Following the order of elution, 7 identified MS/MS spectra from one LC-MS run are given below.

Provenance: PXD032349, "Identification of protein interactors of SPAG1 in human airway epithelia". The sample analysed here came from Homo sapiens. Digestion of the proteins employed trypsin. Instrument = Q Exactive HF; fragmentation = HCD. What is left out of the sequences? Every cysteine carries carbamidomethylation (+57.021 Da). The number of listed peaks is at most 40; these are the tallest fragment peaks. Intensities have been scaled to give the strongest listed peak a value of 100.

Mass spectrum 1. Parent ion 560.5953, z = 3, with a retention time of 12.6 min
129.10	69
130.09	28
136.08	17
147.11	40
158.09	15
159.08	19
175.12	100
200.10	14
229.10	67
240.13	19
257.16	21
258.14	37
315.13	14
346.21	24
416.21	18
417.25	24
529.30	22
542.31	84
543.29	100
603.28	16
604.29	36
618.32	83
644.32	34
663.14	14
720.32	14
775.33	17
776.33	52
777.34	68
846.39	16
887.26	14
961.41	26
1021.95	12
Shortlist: {"KSAEIDSDDTGGSAAQK": "almost certain, 99%"}
Fragment ions: y1 at 147.11, y3 at 346.21, y4 at 417.25, y7 at 618.32, y16++ at 776.33, b4 at 416.21, b5 at 529.30, b6 at 644.32, b8 at 846.39, b9 at 961.41, y1-H2O at 129.10, y1-NH3 at 130.09, y2-H2O at 257.16, y2-NH3 at 258.14, y6-H2O at 543.29, int. SA at 159.08, int. AQ at 200.10

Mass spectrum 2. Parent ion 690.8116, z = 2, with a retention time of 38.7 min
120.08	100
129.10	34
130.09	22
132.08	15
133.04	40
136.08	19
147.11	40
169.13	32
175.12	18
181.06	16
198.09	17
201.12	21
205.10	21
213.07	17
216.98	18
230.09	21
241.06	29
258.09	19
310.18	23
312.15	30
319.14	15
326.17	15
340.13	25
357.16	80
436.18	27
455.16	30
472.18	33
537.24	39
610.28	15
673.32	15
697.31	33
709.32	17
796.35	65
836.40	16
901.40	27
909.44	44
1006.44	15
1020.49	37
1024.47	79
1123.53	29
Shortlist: {"CPVDLSTATCEK": "almost certain, 99%"}
Fragment ions: y1 at 147.11, y3 at 436.18, y4 at 537.24, y6 at 709.32, y7 at 796.35, y8 at 909.44, y9 at 1024.47, y10 at 1123.53, b2 at 258.09, b3 at 357.16, b4 at 472.18, y1-H2O at 129.10, y1-NH3 at 130.09, y9-H2O at 1006.44, a1 at 133.04, a2 at 230.09, int. LS at 201.12

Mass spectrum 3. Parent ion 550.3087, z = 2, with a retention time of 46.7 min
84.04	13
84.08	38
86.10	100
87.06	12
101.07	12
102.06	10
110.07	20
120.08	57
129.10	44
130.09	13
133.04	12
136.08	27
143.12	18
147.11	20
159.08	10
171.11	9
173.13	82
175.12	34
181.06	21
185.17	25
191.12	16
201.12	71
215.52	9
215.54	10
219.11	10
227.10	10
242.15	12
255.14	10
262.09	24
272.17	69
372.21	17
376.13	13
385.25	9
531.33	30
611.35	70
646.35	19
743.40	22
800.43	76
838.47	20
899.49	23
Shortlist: {"SLVGPDAATIR": "almost certain, 99%"}
Fragment ions: y1 at 175.12, y5 at 531.33, y6 at 646.35, y7 at 743.40, y7++ at 372.21, y8 at 800.43, y9 at 899.49, b2 at 201.12, a2 at 173.13, immonium L/I at 86.10
Apparently also in the isolation window: NM[Oxidation]NLPEIPR (2+, m/z 550.28): b2 at 262.09, y2 at 272.17, b3 at 376.13, y3 at 385.25, y5 at 611.35, y7 at 838.47

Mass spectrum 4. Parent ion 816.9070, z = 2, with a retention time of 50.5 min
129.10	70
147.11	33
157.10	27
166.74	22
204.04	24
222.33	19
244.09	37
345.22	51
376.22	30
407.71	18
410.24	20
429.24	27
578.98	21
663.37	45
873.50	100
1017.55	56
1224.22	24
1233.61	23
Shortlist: {"GVQDSEGSPISSLTQK": "highly likely, 90%"}
Fragment ions: y1 at 147.11, y3 at 376.22, y6 at 663.37, y8 at 873.50, y10 at 1017.55, y12 at 1233.61, b2 at 157.10, a2 at 129.10, int. QD at 244.09

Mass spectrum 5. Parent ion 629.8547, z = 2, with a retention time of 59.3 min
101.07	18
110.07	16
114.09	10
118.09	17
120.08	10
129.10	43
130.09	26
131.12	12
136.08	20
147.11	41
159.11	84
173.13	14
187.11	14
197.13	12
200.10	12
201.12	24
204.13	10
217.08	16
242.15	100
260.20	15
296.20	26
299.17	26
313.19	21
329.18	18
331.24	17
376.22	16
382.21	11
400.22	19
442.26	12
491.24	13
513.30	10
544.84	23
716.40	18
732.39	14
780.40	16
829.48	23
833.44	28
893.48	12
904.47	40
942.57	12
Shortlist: {"AGLLATLQDTQK": "almost certain, 99%"}
Fragment ions: y1 at 147.11, y3 at 376.22, y4 at 491.24, y6 at 732.39, y7 at 833.44, y8 at 904.47, b3 at 242.15, y1-H2O at 129.10, y1-NH3 at 130.09, a2 at 101.07

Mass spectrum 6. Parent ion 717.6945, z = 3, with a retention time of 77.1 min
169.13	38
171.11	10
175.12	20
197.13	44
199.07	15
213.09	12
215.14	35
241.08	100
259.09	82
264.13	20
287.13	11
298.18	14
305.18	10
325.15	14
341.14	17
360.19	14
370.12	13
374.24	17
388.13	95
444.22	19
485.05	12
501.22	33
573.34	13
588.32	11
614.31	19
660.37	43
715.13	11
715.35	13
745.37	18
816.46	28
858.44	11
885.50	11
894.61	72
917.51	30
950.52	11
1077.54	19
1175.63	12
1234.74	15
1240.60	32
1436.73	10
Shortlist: {"[Acetyl]-SEEIITPVYCTGVSAQVQK": "almost certain, 99%"}
Fragment ions: y3 at 374.24, y5 at 573.34, y6 at 660.37, y8 at 816.46, y9 at 917.51, y10 at 1077.54, y11 at 1240.60, y13 at 1436.73, b2 at 259.09, b3 at 388.13, b4 at 501.22, b5 at 614.31, b6 at 715.35, b2-H2O at 241.08, b3-H2O at 370.12, int. PV-CO at 169.13, int. PV at 197.13, int. IT at 215.14, int. SAQ at 287.13, int. TPV at 298.18

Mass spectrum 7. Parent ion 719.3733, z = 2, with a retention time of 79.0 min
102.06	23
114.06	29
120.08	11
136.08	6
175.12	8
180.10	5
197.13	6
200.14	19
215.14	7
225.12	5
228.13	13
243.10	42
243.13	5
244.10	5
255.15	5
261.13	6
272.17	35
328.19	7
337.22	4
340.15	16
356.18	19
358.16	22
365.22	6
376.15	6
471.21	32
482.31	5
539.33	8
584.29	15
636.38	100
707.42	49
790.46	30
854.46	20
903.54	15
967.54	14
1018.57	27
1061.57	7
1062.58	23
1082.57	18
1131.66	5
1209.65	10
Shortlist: {"[Acetyl]-AELDLM[Oxidation]APGPLPR": "almost certain, 99%"}
Fragment ions: y1 at 175.12, y2 at 272.17, y4 at 482.31, y5 at 539.33, y6 at 636.38, y7 at 707.42, y8 at 854.46, y9 at 967.54, y10 at 1082.57, b1 at 114.06, b2 at 243.10, b3 at 356.18, b4 at 471.21, b5 at 584.29, y2-NH3 at 255.15, y8-CH4SO at 790.46, y9-CH4SO at 903.54, y10-CH4SO at 1018.57, y11-CH4SO at 1131.66, a3 at 328.19, int. EL-CO at 215.14, int. EL-H2O at 225.12, int. EL at 243.13, int. LM[Oxidation] at 261.13, int. ELD-H2O at 340.15, int. ELD at 358.16, int. PGPL at 365.22, int. DLM[Oxidation] at 376.15, immonium E at 102.06